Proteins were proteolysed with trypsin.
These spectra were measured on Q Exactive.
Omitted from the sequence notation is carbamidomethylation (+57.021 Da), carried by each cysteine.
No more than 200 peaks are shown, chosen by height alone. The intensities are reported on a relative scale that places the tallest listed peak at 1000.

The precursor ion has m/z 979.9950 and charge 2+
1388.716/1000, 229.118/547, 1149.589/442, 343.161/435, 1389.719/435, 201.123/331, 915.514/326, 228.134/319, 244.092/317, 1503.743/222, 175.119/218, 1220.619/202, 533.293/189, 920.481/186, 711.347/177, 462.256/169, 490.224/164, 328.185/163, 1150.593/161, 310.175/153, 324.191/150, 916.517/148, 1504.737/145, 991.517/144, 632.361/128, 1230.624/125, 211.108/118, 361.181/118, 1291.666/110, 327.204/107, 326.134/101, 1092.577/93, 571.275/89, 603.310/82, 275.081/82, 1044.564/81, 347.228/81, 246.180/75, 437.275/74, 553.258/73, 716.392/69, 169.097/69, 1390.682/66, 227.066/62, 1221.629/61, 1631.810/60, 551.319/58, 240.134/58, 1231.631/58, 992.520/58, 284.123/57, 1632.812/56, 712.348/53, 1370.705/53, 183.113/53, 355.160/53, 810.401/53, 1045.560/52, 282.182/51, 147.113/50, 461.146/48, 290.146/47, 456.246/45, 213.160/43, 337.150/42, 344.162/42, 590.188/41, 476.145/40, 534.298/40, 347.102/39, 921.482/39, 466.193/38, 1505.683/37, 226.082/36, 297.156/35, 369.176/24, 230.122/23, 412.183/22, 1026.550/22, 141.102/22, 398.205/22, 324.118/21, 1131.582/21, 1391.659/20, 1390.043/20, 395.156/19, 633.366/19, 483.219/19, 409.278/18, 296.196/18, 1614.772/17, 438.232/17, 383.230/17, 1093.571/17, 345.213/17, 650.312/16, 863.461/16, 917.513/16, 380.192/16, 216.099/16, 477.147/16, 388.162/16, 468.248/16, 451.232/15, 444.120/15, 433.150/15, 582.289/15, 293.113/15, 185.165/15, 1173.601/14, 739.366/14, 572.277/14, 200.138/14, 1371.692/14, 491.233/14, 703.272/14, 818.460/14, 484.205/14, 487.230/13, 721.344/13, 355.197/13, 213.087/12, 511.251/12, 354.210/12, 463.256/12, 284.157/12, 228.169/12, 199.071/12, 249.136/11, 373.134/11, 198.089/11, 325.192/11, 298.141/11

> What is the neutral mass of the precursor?
The value is 1957.975 Da, the product of (m/z − 1.00728) and 2.

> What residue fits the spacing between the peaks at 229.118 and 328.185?
Here the gap is 99.067, a match for valine (V) with its residue mass of 99.068.

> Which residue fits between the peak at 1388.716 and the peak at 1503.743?
The gap amounts to 115.027; the matching residue is aspartate (D) at residue mass 115.027.

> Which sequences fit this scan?
EVVQDPAAGTAGFLIEADR
Probability: 99%

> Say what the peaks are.
1388.716 -> y14 | 229.118 -> b2 | 1149.589 -> y11 | 343.161 -> internal-VQD | 1389.719 -> y14 iso1 | 201.123 -> a2 | 228.134 -> internal-VQ | 244.092 -> internal-QD | 1503.743 -> y15 | 175.119 -> y1 | 1220.619 -> y12 | 920.481 -> y8 | 490.224 -> y4 | 328.185 -> b3 | 1150.593 -> y11 iso1 | 310.175 -> b3-18 | 1504.737 -> y15 iso1 | 991.517 -> y9 | 211.108 -> b2-18 | 361.181 -> y3 | 1291.666 -> y13 | 327.204 -> internal-VVQ | 1092.577 -> y10 | 571.275 -> b5 | 603.310 -> y5 | 553.258 -> b5-18 | 716.392 -> y6 | 169.097 -> internal-PA | 1221.629 -> y12 iso1 | 1631.810 -> y16 | 240.134 -> internal-PAA | 992.520 -> y9 iso1 | 284.123 -> internal-DPA | 1632.812 -> y16 iso1 | 1370.705 -> y14-18 | 355.160 -> internal-DPAA | 810.401 -> b8 | 290.146 -> y2 | 456.246 -> b4 | 344.162 -> internal-VQD iso1 | 921.482 -> y8 iso1 | 297.156 -> internal-PAAG | 230.122 -> b2 iso1 | 412.183 -> internal-QDPA | 141.102 -> internal-PA-28 | 398.205 -> internal-PAAGT | 1131.582 -> y11-18 | 1614.772 -> y16-17 | 438.232 -> b4-18 | 1093.571 -> y10 iso1 | 650.312 -> b6-18 | 863.461 -> y7 | 216.099 -> internal-QD-28 | 739.366 -> b7 | 572.277 -> b5 iso1 | 200.138 -> internal-VQ-28 | 491.233 -> y4 iso1 | 721.344 -> b7-18 | 213.087 -> internal-DP

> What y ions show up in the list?
y1, y2, y3, y4, y5, y6, y7, y8, y9, y10, y11, y12, y13, y14, y15 and y16.

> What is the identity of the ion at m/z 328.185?
The identity of the m/z 328.185 peak is b3: the first 3 residues (EVV), charge 1+.

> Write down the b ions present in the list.
b2, b3, b4, b5, b7 and b8.

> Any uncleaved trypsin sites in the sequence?
It has none.